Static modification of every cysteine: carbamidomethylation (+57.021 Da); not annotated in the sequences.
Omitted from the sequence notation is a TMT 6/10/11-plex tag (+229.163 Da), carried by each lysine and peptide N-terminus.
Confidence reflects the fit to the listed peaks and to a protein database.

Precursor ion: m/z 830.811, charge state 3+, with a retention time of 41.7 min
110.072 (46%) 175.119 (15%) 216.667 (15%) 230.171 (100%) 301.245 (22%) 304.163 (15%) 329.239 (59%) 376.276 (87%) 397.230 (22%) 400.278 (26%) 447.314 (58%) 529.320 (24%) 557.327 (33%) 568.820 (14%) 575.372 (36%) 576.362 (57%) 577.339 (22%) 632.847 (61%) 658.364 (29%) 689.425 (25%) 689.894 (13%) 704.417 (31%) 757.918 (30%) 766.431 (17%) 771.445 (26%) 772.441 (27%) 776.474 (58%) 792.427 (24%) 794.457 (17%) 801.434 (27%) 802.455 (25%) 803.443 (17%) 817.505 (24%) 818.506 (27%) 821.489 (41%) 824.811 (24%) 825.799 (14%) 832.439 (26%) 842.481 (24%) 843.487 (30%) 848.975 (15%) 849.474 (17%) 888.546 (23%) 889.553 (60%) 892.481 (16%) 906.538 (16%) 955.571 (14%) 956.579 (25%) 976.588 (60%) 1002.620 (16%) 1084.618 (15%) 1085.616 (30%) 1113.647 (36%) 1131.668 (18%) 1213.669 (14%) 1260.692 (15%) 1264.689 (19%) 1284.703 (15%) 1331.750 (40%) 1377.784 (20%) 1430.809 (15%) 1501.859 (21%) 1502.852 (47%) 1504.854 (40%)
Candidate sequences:
1. AQHNLLTEQIHSLSIEAK (99%)
Modified residues: only the fixed ones
Molecular formula: C104[13C]8H186N28[15N]2O33
Theoretical neutral mass: 2489.4008 Da
Intensity explained: 46%
Backbone bonds with an ion: 11 of 17
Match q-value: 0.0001
Protein's organism: Rattus norvegicus
Order not shown by the fragments: A1-L5, T7-E8, S14-I15
Peak labels: H immonium = 110.07, tag ion = 230.17, y1 = 376.28, b5++ = 397.23, y2 = 447.31, y8++ = 557.33, b8++ = 568.82, y3 = 576.36, b9++ = 632.85, b11++ = 757.92, y5 = 776.47, b12-H2O++ = 792.43, b12++ = 801.43, parent-H2O+++ = 824.81, b13-H2O++ = 848.98, b13-H2O++ M+1 = 849.47, y6 = 889.55, b14-H2O++ = 892.48, b6 = 906.54, y7 = 976.59, y8 = 1113.65, b9 = 1264.69

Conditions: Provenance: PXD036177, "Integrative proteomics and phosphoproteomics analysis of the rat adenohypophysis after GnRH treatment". The sample material stems from Rattus norvegicus. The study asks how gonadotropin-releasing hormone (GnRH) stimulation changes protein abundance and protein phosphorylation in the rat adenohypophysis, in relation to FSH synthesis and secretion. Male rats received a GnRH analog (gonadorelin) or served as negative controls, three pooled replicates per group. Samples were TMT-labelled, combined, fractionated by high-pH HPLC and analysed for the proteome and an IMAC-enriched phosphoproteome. Conditions of this sample: material: adenohypophysis; multiplexed conditions: negative control and GnRH (gonadorelin) treated. Protease used: trypsin. Spectra were acquired by HCD fragmentation; the instrument was Q Exactive HF.